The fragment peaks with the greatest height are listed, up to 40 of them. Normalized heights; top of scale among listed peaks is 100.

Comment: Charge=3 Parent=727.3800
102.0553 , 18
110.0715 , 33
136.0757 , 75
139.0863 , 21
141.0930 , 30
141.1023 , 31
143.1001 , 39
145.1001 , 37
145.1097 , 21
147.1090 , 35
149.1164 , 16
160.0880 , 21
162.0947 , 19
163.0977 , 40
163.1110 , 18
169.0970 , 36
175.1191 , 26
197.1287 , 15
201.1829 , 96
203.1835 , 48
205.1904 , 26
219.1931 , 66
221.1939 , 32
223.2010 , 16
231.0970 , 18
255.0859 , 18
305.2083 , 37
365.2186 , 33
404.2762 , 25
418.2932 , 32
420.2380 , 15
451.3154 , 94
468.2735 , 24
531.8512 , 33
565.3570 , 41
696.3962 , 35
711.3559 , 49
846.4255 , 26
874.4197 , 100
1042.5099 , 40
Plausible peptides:
* (itraq8)-YEGGYPALTEVMNK(itraq8) - good, 90%
PTMs: an iTRAQ 8-plex tag on the N-terminus and an iTRAQ 8-plex tag on K14
Share of listed intensity explained: 38%
Protein match: Protein NipSnap homolog 2 (NIPSNAP2, O75323)
Location: 130-143
Organism: Homo sapiens
Neutral mass: 2179.118 Da
Assignments: 874.4197 -> b5; 451.3154 -> y1; 136.0757 -> Imm-Y; 711.3559 -> b4; 565.3570 -> y2; 1042.5099 -> b7; 305.2083 -> tag ion; 696.3962 -> y3; 846.4255 -> a5; 468.2735 -> b1; 102.0553 -> Imm-E

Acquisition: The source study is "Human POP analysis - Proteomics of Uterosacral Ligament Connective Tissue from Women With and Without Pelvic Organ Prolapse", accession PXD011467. The biological material was derived from Homo sapiens. Conditions of this sample: material: uterosacral ligament connective tissue. Enzyme used for proteolysis: trypsin. Instrument | Q Exactive.